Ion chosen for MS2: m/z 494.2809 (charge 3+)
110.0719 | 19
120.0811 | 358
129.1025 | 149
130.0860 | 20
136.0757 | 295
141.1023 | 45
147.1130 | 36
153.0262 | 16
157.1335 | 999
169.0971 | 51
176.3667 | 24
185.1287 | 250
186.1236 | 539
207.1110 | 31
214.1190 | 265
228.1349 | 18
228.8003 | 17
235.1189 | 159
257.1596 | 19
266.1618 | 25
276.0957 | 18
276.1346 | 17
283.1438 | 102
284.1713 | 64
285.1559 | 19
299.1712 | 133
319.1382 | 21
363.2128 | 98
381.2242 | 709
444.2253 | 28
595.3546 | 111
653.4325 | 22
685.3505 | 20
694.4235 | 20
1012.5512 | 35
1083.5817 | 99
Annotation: 157.1335 (a2), 381.2242 (y3), 186.1236 (internal NV-CO), 120.0811 (immonium F), 214.1190 (internal NV), 185.1287 (b2), 235.1189 (internal PH), 129.1025 (y1-H2O), 299.1712 (b3), 595.3546 (y5), 363.2128 (y3-H2O), 284.1713 (y2), 147.1130 (y1), 1012.5512 (y9), 266.1618 (y2-H2O), 319.1382 (internal GFN), 694.4235 (y6), 130.0860 (y1-NH3), 285.1559 (internal NVA), 110.0719 (immonium H), 228.1349 (internal IN), 276.1346 (internal AGF)
Ranked matches:
#1 AINVAGFNVTIPHK	0.99
Chemical formula: C68H109N19O18; Intensity explained: 84%; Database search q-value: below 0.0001; Source protein: Shikimate dehydrogenase (NADP(+)) (aroE, A0A060HDI1); Protein's organism: Nitrososphaera viennensis; Residues whose order the peaks leave open: A1-I2, V4-A5, G6-N8, T10-I11

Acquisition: Biological source: Nitrososphaera viennensis EN76. Digestion enzyme: trypsin. The data come from Q Exactive Plus. Where isotope peaks gave a fragment's charge, it was converted to its singly charged m/z.